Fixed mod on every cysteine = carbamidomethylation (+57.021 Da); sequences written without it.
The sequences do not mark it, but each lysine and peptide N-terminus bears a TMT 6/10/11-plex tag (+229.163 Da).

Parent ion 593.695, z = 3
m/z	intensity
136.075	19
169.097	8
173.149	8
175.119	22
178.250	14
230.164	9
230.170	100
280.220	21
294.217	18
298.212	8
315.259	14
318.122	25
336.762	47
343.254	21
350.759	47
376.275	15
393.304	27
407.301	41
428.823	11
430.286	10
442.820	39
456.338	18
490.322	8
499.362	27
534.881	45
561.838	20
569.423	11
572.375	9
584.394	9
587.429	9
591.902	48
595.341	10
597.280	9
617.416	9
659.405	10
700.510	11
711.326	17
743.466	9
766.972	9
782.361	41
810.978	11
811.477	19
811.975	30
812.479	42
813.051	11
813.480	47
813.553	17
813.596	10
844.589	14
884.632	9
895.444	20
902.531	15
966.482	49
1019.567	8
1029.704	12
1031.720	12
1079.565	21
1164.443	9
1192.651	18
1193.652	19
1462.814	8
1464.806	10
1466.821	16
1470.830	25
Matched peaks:
  175.119 y(1)
  597.280 y(4)
  711.326 y(5)
  782.361 y(6)
  895.444 y(7)
  966.482 y(8)
  1079.565 y(9)
  1192.651 y(10)
  587.429 b(1)
  294.217 b(1)^2
  700.510 b(2)
  350.759 b(2)^2
  813.596 b(3)
  407.301 b(3)^2
  884.632 b(4)
  442.820 b(4)^2
  499.362 b(5)^2
  534.881 b(6)^2
  591.902 b(7)^2
  318.122 y(2)-NH3
  298.212 IIA internal
  136.075 immonium Y
  230.170 whole tag
  1193.652 y(10) 13C
Shortlist:
  KIIAIANYVCR: 99%
Chemical formula: C75[13C]8H141N19[15N]2O19S | Calculated mass: 1778.0642 Da | Backbone bonds with an ion: 8 of 10 | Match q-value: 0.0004 | Organism: Homo sapiens

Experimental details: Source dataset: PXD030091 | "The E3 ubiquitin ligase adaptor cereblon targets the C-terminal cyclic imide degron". The study covers Homo sapiens and Bos taurus. Sample details: strain: MM.1S; material: cells. Enzyme used for proteolysis: trypsin. MS2 spectra: HCD, acquired on Orbitrap Fusion Lumos.